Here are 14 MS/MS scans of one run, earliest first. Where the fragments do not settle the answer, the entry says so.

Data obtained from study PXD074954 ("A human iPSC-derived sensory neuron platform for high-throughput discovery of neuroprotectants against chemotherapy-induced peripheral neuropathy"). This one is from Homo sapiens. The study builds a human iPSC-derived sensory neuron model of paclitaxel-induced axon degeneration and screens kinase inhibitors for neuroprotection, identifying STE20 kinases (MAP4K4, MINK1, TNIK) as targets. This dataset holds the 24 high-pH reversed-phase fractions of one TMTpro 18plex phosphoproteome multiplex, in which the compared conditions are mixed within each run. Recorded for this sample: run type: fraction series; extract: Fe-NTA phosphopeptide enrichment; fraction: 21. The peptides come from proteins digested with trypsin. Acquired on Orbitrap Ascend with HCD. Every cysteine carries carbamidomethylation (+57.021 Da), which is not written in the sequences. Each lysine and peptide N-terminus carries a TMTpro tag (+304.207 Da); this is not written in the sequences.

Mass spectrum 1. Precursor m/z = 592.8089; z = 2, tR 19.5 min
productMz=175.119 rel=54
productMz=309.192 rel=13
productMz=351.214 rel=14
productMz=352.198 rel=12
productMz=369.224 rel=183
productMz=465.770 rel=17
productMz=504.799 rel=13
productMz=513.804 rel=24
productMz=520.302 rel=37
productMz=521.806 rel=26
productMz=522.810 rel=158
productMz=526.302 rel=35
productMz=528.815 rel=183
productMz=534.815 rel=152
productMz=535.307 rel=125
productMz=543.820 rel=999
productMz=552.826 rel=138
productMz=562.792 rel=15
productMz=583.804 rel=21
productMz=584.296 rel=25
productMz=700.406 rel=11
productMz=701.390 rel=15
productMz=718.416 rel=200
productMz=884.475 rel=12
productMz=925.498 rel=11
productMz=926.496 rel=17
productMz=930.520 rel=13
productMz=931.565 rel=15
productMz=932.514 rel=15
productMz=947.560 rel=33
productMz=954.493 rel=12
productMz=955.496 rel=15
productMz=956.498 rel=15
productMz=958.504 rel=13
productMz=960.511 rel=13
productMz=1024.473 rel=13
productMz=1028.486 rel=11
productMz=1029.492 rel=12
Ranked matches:
- RTSS[Phospho]PPR [0.80]
Neutral mass: 1183.603 Da
Annotated peaks: 175.119 (y1), 351.214 (y3-H2O), 352.198 (y3-NH3), 369.224 (y3), 543.820 (prec-H3PO4^2), 583.804 (prec-H2O^2), 584.296 (prec-NH3^2), 718.416 (b4-H3PO4)

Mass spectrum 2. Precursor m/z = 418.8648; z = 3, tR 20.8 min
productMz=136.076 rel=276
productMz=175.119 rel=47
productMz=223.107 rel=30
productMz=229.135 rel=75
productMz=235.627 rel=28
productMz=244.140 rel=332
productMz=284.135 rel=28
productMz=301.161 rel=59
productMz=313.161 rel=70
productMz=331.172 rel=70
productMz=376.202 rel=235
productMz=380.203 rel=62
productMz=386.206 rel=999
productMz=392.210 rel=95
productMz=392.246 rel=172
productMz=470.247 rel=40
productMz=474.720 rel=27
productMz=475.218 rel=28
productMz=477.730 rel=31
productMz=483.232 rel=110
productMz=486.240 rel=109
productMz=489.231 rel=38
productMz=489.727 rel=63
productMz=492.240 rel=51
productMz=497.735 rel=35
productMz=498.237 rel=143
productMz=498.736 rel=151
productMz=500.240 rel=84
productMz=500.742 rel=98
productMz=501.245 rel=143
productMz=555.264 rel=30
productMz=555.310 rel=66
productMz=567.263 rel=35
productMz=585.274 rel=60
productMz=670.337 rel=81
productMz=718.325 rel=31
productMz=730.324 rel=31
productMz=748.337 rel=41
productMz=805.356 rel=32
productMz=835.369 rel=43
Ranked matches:
- SYDRS[Phospho]SR [0.75]
- SYDRSS[Phospho]R [0.25]
Neutral mass: 1253.573 Da
Annotated peaks (top candidate): 136.076 (imm. Y), 175.119 (y1), 244.140 (y2-H2O), 331.172 (y3-H3PO4), 386.206 (prec-H3PO4^3), 392.246 (b1), 555.310 (b2), 670.337 (b3)

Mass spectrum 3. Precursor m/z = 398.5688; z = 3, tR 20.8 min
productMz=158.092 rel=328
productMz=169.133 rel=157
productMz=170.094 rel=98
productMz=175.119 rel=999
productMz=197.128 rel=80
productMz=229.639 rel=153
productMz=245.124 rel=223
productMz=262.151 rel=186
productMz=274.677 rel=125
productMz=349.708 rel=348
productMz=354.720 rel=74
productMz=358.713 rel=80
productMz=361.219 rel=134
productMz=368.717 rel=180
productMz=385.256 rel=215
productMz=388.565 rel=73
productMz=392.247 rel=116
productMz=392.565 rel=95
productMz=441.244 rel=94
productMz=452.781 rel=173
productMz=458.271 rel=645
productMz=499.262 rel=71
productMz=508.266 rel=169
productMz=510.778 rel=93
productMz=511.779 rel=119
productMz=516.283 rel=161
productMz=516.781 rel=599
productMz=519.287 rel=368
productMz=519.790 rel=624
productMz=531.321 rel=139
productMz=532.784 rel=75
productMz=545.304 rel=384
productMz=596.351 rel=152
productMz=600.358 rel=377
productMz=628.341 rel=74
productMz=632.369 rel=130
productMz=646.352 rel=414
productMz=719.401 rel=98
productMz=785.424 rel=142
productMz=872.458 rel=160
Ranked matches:
- SRTSPVSR [0.99]
Molecular formula: C43[13C]7H89N15[15N]2O16
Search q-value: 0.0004
Neutral mass: 1192.685 Da
Annotated peaks: 158.092 (y1-NH3), 169.133 (PV-CO internal), 175.119 (y1), 197.128 (PV internal), 229.639 (y4^2), 245.124 (y2-NH3), 262.151 (y2), 274.677 (b2^2), 361.219 (y3), 368.717 (b4^2), 392.247 (b1), 392.565 (prec-H2O^3), 441.244 (y4-NH3), 458.271 (y4), 531.321 (b2-NH3), 545.304 (y5), 628.341 (y6-H2O), 632.369 (b3-NH3), 646.352 (y6), 719.401 (b4-NH3), 785.424 (y7-NH3)

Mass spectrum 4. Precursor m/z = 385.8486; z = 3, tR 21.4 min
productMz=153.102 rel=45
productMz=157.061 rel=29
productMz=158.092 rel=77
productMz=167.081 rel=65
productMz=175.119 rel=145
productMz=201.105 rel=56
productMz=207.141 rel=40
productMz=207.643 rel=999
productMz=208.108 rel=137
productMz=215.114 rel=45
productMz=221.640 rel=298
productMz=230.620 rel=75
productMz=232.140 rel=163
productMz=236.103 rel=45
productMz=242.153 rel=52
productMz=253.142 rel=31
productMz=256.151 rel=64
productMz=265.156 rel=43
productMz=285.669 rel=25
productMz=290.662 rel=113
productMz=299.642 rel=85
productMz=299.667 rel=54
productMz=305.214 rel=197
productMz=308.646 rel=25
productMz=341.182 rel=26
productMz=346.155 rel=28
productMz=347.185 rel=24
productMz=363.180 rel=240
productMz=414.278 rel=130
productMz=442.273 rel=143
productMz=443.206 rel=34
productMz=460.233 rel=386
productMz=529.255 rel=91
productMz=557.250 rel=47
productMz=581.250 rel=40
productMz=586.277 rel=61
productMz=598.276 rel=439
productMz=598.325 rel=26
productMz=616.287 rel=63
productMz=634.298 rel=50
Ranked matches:
- HSS[Phospho]PMGR [0.90]
- HS[Phospho]SPMGR [0.05]
Molecular formula: C38[13C]7H76N13[15N]2O16PS
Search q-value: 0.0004
Neutral mass: 1154.524 Da
Annotated peaks (top candidate): 158.092 (y1-NH3), 175.119 (y1), 215.114 (y2-NH3), 221.640 (b1^2), 230.620 (y4^2), 232.140 (y2), 256.151 (b2-H2O^2), 265.156 (b2^2), 299.667 (b3-H3PO4^2), 305.214 (whole tag), 308.646 (y6-H3PO4^2), 346.155 (y3-NH3), 363.180 (y3), 414.278 (a1), 442.273 (b1), 443.206 (y4-NH3), 460.233 (y4), 529.255 (y5-H3PO4), 598.325 (b3-H3PO4), 616.287 (y6-H3PO4)

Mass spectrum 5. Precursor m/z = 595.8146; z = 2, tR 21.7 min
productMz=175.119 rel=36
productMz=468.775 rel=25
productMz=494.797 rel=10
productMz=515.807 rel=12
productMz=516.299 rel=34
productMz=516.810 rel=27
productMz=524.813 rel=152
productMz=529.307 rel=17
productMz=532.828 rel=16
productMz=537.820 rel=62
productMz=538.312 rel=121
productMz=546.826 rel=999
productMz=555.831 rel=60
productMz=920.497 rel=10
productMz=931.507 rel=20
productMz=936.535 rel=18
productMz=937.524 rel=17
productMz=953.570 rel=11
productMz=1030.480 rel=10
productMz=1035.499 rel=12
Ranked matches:
- S[Phospho]RTSVTR [0.35]
- SRTS[Phospho]VTR [0.10]
- SRT[Phospho]SVTR [0.05]
- SRTSVT[Phospho]R [0.05]
Neutral mass: 1189.615 Da
Annotated peaks (top candidate): 175.119 (y1), 546.826 (prec-H3PO4^2)

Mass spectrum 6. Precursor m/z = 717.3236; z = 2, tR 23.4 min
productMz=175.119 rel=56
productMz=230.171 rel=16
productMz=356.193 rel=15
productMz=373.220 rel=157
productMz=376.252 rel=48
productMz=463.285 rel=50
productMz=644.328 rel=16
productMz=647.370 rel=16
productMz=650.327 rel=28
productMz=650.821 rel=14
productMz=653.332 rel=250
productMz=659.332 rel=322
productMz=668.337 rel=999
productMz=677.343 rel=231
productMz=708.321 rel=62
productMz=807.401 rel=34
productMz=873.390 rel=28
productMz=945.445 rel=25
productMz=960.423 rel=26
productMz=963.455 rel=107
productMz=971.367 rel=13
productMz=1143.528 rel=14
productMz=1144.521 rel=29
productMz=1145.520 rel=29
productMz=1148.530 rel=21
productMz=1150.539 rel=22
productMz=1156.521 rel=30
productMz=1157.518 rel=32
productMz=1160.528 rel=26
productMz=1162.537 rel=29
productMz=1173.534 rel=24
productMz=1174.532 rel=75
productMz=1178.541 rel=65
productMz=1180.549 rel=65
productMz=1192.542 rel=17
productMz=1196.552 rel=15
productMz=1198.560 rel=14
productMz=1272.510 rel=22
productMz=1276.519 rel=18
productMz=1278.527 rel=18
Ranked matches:
- ASPSCSS[Phospho]PTR [0.90]
- ASPSCS[Phospho]SPTR [0.10]
Molecular formula: C48[13C]7H94N15[15N]2O23PS
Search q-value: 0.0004
Neutral mass: 1432.633 Da
Annotated peaks (top candidate): 175.119 (y1), 356.193 (y3-NH3), 373.220 (y3), 376.252 (b1), 463.285 (b2), 647.370 (b4), 668.337 (prec-H3PO4^2), 708.321 (prec-H2O^2), 807.401 (b5), 873.390 (y8-H3PO4), 960.423 (y9-H3PO4), 963.455 (b7-H3PO4), 971.367 (y8)

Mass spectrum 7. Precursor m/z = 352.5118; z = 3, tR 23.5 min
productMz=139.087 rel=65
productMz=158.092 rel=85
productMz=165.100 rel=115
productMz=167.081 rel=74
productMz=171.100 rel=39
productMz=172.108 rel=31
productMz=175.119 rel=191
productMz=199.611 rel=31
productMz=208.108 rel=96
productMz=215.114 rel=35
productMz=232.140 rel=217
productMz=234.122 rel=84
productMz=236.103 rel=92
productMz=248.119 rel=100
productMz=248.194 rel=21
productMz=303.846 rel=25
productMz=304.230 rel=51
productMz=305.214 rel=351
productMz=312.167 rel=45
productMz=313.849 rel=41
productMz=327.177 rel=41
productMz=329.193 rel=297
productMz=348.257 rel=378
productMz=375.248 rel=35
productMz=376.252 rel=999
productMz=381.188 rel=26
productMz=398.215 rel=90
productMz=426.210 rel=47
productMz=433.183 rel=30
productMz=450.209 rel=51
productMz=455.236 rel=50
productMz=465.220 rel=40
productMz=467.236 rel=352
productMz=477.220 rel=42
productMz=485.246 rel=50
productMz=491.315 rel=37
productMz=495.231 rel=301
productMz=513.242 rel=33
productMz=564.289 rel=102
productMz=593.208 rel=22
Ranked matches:
- APSS[Phospho]PGR [0.95]
Molecular formula: C35[13C]7H72N11[15N]2O16P
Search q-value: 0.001
Neutral mass: 1054.514 Da
Annotated peaks: 158.092 (y1-NH3), 165.100 (y3^2), 175.119 (y1), 199.611 (y4-H3PO4^2), 215.114 (y2-NH3), 232.140 (y2), 305.214 (whole tag), 312.167 (y3-NH3), 329.193 (y3), 348.257 (a1), 376.252 (b1), 398.215 (y4-H3PO4), 485.246 (y5-H3PO4)

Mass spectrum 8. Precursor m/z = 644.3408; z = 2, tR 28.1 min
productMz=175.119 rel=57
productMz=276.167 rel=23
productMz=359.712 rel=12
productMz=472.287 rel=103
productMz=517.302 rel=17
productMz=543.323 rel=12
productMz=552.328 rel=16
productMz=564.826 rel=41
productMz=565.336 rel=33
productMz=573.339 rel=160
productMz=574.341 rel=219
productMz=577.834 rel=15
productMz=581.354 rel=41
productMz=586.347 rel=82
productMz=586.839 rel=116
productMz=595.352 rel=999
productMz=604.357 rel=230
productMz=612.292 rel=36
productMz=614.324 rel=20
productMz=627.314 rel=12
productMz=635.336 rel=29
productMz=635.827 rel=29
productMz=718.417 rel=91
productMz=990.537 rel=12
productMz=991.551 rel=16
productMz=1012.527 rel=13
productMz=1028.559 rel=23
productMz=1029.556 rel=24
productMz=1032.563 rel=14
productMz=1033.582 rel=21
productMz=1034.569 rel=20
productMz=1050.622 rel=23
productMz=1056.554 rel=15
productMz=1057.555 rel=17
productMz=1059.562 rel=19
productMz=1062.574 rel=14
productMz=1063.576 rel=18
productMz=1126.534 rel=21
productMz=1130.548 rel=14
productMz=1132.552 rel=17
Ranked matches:
- SRTS[Phospho]PVTR [0.60]
- S[Phospho]RTSPVTR [0.20]
- SRT[Phospho]SPVTR [0.05]
Neutral mass: 1286.667 Da
Annotated peaks (top candidate): 175.119 (y1), 276.167 (y2), 359.712 (b4-H3PO4^2), 472.287 (y4), 595.352 (prec-H3PO4^2), 635.336 (prec-H2O^2), 635.827 (prec-NH3^2), 718.417 (b4-H3PO4), 1012.527 (b6)

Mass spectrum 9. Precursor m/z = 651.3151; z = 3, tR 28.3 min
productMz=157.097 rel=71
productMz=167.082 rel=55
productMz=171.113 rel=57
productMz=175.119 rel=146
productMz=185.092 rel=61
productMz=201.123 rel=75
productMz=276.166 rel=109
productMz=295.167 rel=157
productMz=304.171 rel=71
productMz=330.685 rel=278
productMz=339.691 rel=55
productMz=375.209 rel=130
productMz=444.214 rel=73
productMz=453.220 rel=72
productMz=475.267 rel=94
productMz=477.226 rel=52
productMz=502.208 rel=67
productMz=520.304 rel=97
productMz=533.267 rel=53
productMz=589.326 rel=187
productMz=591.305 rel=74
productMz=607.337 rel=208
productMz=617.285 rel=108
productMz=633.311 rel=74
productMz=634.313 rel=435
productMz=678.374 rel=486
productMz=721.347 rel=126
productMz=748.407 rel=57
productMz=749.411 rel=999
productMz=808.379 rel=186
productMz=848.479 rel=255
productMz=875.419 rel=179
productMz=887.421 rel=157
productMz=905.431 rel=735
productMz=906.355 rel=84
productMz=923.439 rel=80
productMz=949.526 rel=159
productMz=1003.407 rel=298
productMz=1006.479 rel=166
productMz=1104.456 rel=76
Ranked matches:
- SQSAAVTPSSTTSS[Phospho]TR [0.45]
- SQSAAVTPSSTTS[Phospho]STR [0.30]
- SQSAAVTPSSTT[Phospho]SSTR [0.20]
Neutral mass: 1950.923 Da
Annotated peaks (top candidate): 157.097 (PS-CO internal), 167.082 (PS-H2O internal), 171.113 (AV internal), 175.119 (y1), 185.092 (PS internal), 201.123 (VT internal), 276.166 (y2), 453.220 (y9-H3PO4^2), 502.208 (y9^2), 520.304 (b2), 533.267 (y5-H3PO4), 589.326 (b3-H2O), 607.337 (b3), 634.313 (y6-H3PO4), 678.374 (b4), 721.347 (y7-H3PO4), 749.411 (b5), 808.379 (y8-H3PO4), 848.479 (b6), 905.431 (y9-H3PO4), 906.355 (y8), 949.526 (b7), 1003.407 (y9), 1006.479 (y10-H3PO4), 1104.456 (y10)

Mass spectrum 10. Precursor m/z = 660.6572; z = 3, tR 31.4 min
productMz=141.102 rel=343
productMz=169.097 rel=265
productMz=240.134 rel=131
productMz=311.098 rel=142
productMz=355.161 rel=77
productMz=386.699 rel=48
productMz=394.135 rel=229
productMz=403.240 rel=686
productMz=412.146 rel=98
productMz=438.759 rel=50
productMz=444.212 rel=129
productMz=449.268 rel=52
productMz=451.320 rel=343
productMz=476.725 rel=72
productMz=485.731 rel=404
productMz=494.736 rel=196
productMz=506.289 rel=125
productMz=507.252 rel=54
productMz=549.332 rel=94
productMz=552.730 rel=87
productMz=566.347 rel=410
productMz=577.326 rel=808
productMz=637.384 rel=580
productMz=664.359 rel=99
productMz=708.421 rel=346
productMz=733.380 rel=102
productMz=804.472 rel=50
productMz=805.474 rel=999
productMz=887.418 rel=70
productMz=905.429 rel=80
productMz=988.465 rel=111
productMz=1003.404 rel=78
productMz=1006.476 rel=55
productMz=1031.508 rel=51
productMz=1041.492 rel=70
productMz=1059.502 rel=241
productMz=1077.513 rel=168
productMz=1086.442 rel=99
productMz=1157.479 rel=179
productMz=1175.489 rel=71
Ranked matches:
- GSGASS[Phospho]GDTAPAADK [0.95]
Molecular formula: C66[13C]14H133N18[15N]4O33P
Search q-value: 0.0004
Neutral mass: 1978.950 Da
Annotated peaks: 141.102 (AP-CO internal), 169.097 (AP internal), 240.134 (APA internal), 355.161 (PAAD internal), 403.240 (y5^2), 438.759 (y6^2), 449.268 (b2), 451.320 (y1), 506.289 (b3), 549.332 (a4), 566.347 (y2), 577.326 (b4), 637.384 (y3), 664.359 (b5), 708.421 (y4), 733.380 (b6-H3PO4), 805.474 (y5), 905.429 (b8-H3PO4), 1003.404 (b8), 1006.476 (b9-H3PO4), 1077.513 (b10-H3PO4), 1086.442 (b9-H2O), 1157.479 (b10-H2O), 1175.489 (b10)

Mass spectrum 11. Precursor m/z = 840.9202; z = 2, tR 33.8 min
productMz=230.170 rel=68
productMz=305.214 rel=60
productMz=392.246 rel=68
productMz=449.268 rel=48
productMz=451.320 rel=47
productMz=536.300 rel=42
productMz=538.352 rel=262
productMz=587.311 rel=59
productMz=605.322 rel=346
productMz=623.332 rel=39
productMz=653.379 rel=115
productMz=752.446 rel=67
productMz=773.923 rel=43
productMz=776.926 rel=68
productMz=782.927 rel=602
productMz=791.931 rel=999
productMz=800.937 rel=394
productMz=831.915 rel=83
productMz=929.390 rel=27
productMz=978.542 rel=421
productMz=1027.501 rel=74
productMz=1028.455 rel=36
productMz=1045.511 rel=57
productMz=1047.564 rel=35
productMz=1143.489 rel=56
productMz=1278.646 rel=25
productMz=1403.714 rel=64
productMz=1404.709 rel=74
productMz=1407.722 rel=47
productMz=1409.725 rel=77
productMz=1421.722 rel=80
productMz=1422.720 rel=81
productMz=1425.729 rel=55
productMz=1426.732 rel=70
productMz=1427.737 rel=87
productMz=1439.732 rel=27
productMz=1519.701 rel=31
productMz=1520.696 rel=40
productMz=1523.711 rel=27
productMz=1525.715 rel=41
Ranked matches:
- SGSS[Phospho]PEVDSK [0.99]
Molecular formula: C55[13C]14H116N13[15N]4O28P
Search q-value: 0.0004
Neutral mass: 1679.826 Da
Annotated peaks: 305.214 (whole tag), 392.246 (b1), 449.268 (b2), 451.320 (y1), 536.300 (b3), 538.352 (y2), 605.322 (b4-H3PO4), 653.379 (y3), 752.446 (y4), 791.931 (prec-H3PO4^2), 831.915 (prec-H2O^2), 929.390 (b6), 978.542 (y6), 1028.455 (b7), 1045.511 (b8-H3PO4), 1047.564 (y7-H3PO4), 1143.489 (b8)

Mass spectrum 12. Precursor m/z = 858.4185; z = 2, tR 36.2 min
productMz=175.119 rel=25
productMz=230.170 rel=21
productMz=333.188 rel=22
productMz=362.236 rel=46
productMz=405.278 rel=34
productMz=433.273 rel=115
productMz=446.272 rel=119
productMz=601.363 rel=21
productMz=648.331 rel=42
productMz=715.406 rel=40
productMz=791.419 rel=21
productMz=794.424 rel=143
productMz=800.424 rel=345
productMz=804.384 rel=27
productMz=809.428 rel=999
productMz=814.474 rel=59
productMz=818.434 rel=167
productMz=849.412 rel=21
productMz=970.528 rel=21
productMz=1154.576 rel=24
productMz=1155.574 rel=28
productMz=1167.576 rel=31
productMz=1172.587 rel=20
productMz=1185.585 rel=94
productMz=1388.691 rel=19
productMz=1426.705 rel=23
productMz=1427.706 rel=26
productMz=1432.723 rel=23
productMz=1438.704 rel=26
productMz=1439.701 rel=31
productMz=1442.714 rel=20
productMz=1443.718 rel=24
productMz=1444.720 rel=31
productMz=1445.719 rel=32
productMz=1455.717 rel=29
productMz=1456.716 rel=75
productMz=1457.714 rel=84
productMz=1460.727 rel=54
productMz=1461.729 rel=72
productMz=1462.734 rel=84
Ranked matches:
- GAPANVSS[Phospho]SDLTGR [0.60]
- GAPANVS[Phospho]SSDLTGR [0.40]
Neutral mass: 1714.822 Da
Annotated peaks (top candidate): 175.119 (y1), 333.188 (y3), 362.236 (b1), 405.278 (a2), 433.273 (b2), 446.272 (y4), 601.363 (b4), 648.331 (y6), 715.406 (b5), 804.384 (y8-H3PO4), 809.428 (prec-H3PO4^2), 814.474 (b6), 849.412 (prec-H2O^2), 970.528 (b8-H3PO4), 1172.587 (b10-H3PO4), 1185.585 (y12-H3PO4)

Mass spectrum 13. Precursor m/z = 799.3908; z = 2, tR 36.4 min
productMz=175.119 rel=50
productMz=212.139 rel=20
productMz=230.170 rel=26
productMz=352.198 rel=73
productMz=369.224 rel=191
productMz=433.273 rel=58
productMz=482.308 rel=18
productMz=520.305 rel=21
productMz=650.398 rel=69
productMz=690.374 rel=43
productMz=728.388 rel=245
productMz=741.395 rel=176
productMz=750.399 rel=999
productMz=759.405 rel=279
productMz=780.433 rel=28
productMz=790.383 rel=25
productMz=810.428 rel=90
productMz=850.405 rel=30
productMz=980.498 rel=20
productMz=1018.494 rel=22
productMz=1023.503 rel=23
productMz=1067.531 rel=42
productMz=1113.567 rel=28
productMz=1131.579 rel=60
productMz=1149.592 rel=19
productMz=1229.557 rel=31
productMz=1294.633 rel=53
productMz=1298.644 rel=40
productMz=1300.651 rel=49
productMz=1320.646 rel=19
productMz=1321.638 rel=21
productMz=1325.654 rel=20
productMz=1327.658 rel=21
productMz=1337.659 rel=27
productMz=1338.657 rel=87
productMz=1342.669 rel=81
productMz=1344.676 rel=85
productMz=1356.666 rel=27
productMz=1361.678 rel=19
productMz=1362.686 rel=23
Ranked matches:
- QSTS[Phospho]CPALPPR [0.70]
- QST[Phospho]SCPALPPR [0.25]
Neutral mass: 1596.767 Da
Annotated peaks (top candidate): 175.119 (y1), 352.198 (y3-NH3), 369.224 (y3), 433.273 (b1), 482.308 (y4), 520.305 (b2), 650.398 (y6), 690.374 (b4-H3PO4), 750.399 (prec-H3PO4^2), 790.383 (prec-H2O^2), 810.428 (y7), 850.405 (b5-H3PO4), 980.498 (y9-H3PO4), 1018.494 (b7-H3PO4), 1067.531 (y10-H3PO4), 1131.579 (b8-H3PO4), 1229.557 (b8)

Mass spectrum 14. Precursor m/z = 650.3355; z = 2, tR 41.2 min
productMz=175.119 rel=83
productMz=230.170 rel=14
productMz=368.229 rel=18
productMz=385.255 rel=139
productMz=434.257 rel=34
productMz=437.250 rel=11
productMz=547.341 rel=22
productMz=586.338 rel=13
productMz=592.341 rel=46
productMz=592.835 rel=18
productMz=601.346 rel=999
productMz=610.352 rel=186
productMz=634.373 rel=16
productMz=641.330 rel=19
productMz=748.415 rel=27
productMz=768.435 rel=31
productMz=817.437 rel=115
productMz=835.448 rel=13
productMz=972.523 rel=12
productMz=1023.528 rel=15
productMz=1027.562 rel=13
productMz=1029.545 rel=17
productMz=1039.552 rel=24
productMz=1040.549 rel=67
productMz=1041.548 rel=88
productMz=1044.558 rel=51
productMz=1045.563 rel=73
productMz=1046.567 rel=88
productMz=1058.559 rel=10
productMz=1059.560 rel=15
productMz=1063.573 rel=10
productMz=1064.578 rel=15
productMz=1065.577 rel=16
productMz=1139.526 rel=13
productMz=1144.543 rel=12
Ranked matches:
- ELSNS[Phospho]PLR [0.99]
Molecular formula: C46[13C]7H92N13[15N]2O20P
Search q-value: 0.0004
Neutral mass: 1298.656 Da
Annotated peaks: 175.119 (y1), 368.229 (y3-NH3), 385.255 (y3), 434.257 (b1), 547.341 (b2), 601.346 (prec-H3PO4^2), 634.373 (b3), 641.330 (prec-H2O^2), 748.415 (b4), 768.435 (y7-H3PO4), 817.437 (b5-H3PO4)